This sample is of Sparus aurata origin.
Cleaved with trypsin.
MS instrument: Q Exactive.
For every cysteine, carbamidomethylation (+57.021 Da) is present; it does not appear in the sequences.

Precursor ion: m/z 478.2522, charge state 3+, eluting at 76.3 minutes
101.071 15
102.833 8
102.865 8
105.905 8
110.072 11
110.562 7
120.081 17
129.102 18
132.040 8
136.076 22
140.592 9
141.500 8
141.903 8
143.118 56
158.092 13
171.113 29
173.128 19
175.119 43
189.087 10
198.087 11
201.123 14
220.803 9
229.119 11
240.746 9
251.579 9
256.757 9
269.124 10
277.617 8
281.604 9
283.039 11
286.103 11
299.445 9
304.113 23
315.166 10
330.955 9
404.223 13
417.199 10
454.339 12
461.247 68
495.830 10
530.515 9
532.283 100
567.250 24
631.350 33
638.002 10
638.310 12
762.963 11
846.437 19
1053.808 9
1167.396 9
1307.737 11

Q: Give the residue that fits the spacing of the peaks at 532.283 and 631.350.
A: They sit 99.067 apart, and that matches valine (V) (residue mass 99.068).

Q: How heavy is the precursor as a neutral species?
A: (m/z − 1.00728) × 3 = 1431.735 Da.

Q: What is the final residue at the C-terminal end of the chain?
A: Arginine (R).

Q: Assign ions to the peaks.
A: y1 (175.119), y4 (404.223), y5 (461.247), y6 (532.283), y7 (631.350), y9 (846.437), b2 (171.113), y1-17 (158.092), a2 (143.118), internal-LS-28 (173.128), internal-TS (189.087), internal-LS (201.123), internal-DL (229.119), internal-TSD-18 (286.103), internal-TSD (304.113), internal-SQV (315.166), internal-LTSD (417.199), imm Q (101.071)

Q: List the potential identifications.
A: GLTSDLSQVAGSAAR (confident)

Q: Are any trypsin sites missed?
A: There are none.

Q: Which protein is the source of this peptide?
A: Eukaryotic translation initiation factor 3 subunit F (EIF3F, A0A671UPF0), residues 188 to 202.

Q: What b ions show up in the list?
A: b2.